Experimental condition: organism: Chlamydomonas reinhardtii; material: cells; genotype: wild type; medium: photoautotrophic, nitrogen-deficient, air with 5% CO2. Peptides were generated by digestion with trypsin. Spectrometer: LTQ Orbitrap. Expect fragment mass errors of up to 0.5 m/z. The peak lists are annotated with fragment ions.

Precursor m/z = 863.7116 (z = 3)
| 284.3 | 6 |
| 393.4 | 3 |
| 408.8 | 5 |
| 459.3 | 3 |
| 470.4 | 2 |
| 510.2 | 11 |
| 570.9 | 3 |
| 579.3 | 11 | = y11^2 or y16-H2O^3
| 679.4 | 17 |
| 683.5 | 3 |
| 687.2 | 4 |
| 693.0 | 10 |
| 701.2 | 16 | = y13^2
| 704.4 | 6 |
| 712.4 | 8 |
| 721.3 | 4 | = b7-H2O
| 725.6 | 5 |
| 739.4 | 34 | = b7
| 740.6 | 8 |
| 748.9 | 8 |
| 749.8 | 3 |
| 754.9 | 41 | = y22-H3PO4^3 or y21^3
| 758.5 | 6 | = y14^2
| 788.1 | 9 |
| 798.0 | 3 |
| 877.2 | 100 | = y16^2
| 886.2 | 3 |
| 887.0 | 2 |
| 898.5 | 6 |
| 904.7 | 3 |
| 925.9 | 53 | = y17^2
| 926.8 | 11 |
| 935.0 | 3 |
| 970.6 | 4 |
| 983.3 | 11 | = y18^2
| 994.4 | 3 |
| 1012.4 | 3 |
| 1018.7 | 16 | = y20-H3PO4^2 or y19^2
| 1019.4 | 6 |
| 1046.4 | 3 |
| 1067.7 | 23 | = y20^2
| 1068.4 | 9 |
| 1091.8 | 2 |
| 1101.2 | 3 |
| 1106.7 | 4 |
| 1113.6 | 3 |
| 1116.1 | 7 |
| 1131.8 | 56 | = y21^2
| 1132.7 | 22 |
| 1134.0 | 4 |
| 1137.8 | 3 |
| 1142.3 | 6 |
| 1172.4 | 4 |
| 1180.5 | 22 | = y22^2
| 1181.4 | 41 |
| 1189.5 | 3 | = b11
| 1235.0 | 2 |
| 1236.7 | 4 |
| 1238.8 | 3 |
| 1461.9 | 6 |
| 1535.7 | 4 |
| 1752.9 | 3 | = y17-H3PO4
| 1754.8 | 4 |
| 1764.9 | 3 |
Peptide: TKPEPADPAS(+79.97)DQDNEADAASRPAR
Match probability: 0.75
Other contenders: TKPEPADPASDQDNEADAAS(+79.97)RPAR, probability 0.10
The site of the modification is ambiguous.